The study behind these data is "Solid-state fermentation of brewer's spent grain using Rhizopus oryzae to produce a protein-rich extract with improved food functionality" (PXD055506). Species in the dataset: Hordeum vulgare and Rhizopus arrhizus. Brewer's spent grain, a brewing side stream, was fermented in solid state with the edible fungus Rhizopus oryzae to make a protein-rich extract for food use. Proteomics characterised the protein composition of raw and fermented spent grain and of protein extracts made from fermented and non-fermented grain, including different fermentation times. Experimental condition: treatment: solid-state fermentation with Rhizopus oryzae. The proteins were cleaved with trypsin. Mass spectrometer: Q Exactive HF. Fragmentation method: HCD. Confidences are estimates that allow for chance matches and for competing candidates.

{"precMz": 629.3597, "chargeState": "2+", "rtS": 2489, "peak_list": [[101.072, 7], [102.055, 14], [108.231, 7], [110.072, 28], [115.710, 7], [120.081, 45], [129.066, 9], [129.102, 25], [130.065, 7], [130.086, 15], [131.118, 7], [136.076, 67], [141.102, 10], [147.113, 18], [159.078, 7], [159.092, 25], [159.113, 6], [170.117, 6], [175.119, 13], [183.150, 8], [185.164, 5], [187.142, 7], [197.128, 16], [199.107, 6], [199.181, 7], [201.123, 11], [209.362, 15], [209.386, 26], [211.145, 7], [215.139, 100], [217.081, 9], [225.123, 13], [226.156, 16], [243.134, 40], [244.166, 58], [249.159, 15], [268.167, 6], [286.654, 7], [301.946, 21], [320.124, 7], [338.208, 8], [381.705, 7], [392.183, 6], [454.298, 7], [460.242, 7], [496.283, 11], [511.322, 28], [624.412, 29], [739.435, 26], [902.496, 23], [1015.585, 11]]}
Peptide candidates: {"EIIYDIGPLPK": 0.99}
Modified residues: none
Molecular formula: C60H96N12O17
Monoisotopic mass: 1256.7016 Da
Precursor mass error: +2.5 ppm
Cleavages seen: 8 of 10
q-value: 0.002
Taxon: Hordeum vulgare
Neutral mass: 1256.705 Da
Assigned peaks:
147.11,y_1
244.17,y_2
454.30,y_4
511.32,y_5
624.41,y_6
739.44,y_7
902.50,y_8
1015.59,y_9
243.13,b_2
129.10,y_1-H2O
130.09,y_1-NH3
226.16,y_2-H2O
225.12,b_2-H2O
338.21,b_3-H2O
102.06,a_1
215.14,a_2
183.15,int PL-CO
211.15,int PL
268.17,int IGP
392.18,int IYD
136.08,imm(Y)